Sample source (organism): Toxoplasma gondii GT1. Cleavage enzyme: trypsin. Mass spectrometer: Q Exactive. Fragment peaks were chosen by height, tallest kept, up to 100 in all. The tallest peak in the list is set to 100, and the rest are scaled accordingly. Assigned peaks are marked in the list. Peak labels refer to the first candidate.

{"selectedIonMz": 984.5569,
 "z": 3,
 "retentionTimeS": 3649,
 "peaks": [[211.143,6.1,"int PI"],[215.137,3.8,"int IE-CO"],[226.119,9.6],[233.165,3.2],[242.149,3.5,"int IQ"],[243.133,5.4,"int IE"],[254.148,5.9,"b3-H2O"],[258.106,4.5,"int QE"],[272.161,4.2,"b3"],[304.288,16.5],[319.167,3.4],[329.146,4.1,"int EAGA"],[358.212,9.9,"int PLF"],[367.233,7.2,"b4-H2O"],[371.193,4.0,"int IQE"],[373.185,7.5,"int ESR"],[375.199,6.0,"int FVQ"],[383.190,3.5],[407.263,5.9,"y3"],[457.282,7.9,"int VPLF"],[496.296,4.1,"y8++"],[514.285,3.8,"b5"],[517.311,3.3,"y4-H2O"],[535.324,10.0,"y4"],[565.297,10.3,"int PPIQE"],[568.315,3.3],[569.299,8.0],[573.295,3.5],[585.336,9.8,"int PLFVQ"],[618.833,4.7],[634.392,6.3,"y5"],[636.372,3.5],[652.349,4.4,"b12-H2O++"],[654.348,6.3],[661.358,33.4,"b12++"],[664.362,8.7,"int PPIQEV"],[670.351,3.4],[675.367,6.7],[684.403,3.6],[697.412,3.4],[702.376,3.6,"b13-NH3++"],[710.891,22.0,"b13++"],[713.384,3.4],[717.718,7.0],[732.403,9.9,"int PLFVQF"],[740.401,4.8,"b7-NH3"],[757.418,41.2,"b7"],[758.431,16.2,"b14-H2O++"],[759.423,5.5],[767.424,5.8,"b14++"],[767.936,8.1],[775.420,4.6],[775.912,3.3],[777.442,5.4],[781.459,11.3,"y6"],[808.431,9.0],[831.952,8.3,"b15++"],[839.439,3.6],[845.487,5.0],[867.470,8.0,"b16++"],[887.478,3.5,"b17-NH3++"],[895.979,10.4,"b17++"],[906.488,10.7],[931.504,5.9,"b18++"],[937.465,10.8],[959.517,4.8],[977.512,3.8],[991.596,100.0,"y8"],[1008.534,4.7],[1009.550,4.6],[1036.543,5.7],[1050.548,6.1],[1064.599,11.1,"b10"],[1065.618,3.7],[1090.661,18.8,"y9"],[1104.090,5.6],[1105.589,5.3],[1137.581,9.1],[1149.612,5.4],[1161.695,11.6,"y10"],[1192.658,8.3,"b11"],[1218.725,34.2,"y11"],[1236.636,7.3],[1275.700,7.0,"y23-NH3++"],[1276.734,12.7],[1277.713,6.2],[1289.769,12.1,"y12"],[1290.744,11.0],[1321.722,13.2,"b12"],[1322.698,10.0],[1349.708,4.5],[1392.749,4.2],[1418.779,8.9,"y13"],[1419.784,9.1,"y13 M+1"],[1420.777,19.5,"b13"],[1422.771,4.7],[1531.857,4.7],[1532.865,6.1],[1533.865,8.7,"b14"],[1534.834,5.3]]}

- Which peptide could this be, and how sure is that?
    ALSIESRPPIQEVIEAGAVPLFVQFLK: 0.99